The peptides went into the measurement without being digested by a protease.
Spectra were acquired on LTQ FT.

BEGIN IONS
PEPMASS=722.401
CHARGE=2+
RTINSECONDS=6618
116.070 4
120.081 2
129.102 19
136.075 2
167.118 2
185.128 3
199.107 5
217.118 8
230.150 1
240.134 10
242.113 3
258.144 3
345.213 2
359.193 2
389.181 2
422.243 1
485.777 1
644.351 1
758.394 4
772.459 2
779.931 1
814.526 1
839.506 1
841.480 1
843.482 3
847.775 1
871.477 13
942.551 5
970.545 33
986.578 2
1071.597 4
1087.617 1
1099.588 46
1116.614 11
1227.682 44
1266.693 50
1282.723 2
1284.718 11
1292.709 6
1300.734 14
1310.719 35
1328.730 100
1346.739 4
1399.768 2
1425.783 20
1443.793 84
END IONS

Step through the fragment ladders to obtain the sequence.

For the precursor at m/z 722.401 in charge state 2+, the neutral mass is 1442.787 Da.

Take water plus a proton (19.018) as the start and read the y series from the C-terminus:
y1 116.070: +97.052 = P
y2 217.118: +101.048 = T
y3 345.213: +128.095 = K
Last y ion to MH+: 1098.58 = residues left unassigned

The b series is read from the N-terminus and starts from a proton (1.007):
b? 242.113: +241.106 = residues left unassigned
b? 389.181: +147.068 = F
b? 644.351: +255.170 = a gap (could be R + V, in either order)
b? 758.394: +114.043 = N
b? 871.477: +113.083 = L/I
b? 970.545: +99.068 = V
b? 1099.588: +129.043 = E
b? 1227.682: +128.094 = K
b? 1328.730: +101.048 = T
Beyond the last b ion, up to the whole peptide (MH+, less water): 97.05 = P

Sequence with mass gaps: [241.106]F[255.170]NLVEKTP. L stands for leucine or isoleucine, which have the same mass.

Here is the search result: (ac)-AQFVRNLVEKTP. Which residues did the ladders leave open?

241.106: (ac)-AQ, 241.106 by calculation
255.170: VR, 255.170 by calculation
The peptide's calculated mass is 1442.788 Da.

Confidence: 99%
Annotated peaks:
- 116.070: y1
- 217.118: y2
- 345.213: y3
- 242.113: b2
- 389.181: b3
- 644.351: b5
- 758.394: b6
- 871.477: b7
- 970.545: b8
- 485.777: b8++
- 1099.588: b9
- 1227.682: b10
- 1328.730: b11
- 199.107: y2-H2O
- 1310.719: b11-H2O
- 843.482: a7
- 942.551: a8
- 1071.597: a9
- 1300.734: a11
- 1443.793: p
- 230.150: int. KT
- 240.134: int. EK-H2O
- 258.144: int. EK
- 359.193: int. EKT
- 120.081: immonium F